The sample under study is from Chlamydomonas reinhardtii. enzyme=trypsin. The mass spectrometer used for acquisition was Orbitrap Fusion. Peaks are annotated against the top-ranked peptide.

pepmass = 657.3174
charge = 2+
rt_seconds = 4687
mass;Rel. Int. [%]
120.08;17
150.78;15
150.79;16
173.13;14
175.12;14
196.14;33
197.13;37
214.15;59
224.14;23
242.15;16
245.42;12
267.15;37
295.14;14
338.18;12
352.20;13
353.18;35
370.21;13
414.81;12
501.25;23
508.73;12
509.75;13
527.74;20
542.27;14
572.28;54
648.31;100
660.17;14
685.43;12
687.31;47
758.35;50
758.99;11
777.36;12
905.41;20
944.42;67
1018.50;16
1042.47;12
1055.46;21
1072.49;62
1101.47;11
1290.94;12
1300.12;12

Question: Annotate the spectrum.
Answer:
648.31,parent-H2O^2
944.42,y7
1072.49,y8
214.15,a2
572.28,y4
758.35,y6
687.31,y5
353.18,b3-NH3
224.14,b2-H2O
501.25,y3
1055.46,y8-NH3
527.74,y8-H2O^2
242.15,b2
175.12,y1
370.21,b3
352.20,b3-H2O
338.18,y2

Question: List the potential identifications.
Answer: QIQWADAYYR 0.99

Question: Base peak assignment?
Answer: Peak at m/z 648.31, assigned parent-H2O^2: the whole peptide after loss of water.

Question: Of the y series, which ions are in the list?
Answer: y1, y2, y3, y4, y5, y6, y7 and y8.

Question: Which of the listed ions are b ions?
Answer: b2 and b3.